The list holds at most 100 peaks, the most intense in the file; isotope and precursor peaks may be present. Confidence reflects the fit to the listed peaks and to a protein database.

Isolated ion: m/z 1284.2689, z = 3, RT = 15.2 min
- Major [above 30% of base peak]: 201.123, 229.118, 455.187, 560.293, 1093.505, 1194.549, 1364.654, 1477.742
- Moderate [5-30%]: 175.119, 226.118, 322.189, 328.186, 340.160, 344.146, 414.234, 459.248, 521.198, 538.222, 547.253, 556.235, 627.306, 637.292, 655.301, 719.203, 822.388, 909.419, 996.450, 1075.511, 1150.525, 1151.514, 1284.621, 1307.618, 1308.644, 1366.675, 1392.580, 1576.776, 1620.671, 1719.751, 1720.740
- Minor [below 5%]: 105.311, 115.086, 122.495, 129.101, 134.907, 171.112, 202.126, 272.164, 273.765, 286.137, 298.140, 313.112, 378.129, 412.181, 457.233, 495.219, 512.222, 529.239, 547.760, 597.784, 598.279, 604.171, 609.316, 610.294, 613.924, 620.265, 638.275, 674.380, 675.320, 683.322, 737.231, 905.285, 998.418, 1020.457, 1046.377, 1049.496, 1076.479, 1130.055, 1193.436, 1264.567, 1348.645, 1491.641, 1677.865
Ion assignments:
171.112 internal-IG
175.119 y1+
201.123 a2+
202.126 a2+ iso1
226.118 internal-PQ
229.118 b2+
286.137 internal-GEV
322.189 y2+
328.186 b3+
340.160 internal-PQN
344.146 internal-VED
378.129 internal-DDF
414.234 internal-KGEV
455.187 internal-PQND
457.233 b4+
459.248 y3+
547.253 y9++
547.760 y9++ iso1
556.235 internal-PQNDT
560.293 y4+
597.784 y10++
655.301 internal-PQNDTV
675.320 y5+
822.388 y6+
909.419 y7+
996.450 y8+
1046.377 b9+
1076.479 y9-NH3+
1093.505 y9+
1193.436 b10+
1194.549 y10+
1364.654 y12+
1477.742 y13+
1491.641 b13+
1620.671 b14+
1677.865 y15+
1719.751 b15+
Top hit: DIVEDEDDDFLKGEVPQNDTVIGITPSSFDTHFR (0.99)
Modified residues: none | Molecular formula: C168H252N42O62 | Monoisotopic mass: 3849.7857 Da | Precursor error: -0.2 ppm | Observed mass: 3849.785 Da

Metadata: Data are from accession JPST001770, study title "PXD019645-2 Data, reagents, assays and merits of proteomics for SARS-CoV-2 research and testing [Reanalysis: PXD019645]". Proteolysis was carried out with trypsin. Data acquired on Orbitrap Fusion Lumos.